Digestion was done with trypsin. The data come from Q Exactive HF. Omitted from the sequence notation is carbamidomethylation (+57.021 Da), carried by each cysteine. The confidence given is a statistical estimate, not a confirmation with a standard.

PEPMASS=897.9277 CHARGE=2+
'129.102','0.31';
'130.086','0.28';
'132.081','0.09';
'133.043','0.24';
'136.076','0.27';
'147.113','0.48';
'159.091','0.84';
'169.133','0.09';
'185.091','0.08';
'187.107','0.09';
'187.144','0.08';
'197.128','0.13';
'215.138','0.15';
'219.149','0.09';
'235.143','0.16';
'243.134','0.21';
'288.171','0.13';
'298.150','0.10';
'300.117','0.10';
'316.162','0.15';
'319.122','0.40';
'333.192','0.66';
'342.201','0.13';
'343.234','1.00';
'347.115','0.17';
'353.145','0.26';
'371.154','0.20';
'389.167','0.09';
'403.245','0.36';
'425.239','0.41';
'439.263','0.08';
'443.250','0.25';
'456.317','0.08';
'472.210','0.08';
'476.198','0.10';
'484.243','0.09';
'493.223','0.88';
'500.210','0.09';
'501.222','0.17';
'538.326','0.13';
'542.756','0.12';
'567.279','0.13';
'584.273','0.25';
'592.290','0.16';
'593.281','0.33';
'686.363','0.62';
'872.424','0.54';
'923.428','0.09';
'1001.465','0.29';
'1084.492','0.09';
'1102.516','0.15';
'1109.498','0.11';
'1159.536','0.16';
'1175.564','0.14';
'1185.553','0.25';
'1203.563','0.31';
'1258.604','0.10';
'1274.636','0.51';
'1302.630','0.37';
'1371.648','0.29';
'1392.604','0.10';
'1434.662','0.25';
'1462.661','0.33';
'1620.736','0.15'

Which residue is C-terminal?
K (lysine).

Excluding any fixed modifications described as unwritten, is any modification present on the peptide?
None to report.

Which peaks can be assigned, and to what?
147.113  y1 +K
333.192  y2 +W
493.223  y3 +C
592.290  y4 +V
923.428  y7 +ETT
1109.498  y9 +AD
1392.604  y12 +PAD
403.245  b3 +VFR
686.363  b6 +PAD
872.424  b8 +AD
1001.465  b9 +E
1102.516  b10 +T
1203.563  b11 +T
1302.630  b12 +V
1462.661  b13 +C
129.102  y1-H2O
130.086  y1-NH3
316.162  y2-NH3
476.198  y3-NH3
542.756  b10-H2O 2+
1185.553  b11-H2O
593.281  b11-H2O 2+
219.149  a2
1175.564  a11
1274.636  a12
1434.662  a13
319.122  int. CW-CO
347.115  int. CW
133.043  immonium C(cam)
159.091  immonium W

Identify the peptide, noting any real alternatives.
VFRPADADETTVCWK - 99%

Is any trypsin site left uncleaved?
None.

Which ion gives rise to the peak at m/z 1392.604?
Ion: y12. m/z: 1392.604. Corresponds to the last 12 residues (PADADETTVCWK), charge 1+.

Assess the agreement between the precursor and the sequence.
Calc. m/z 897.9276, error +0.1 ppm.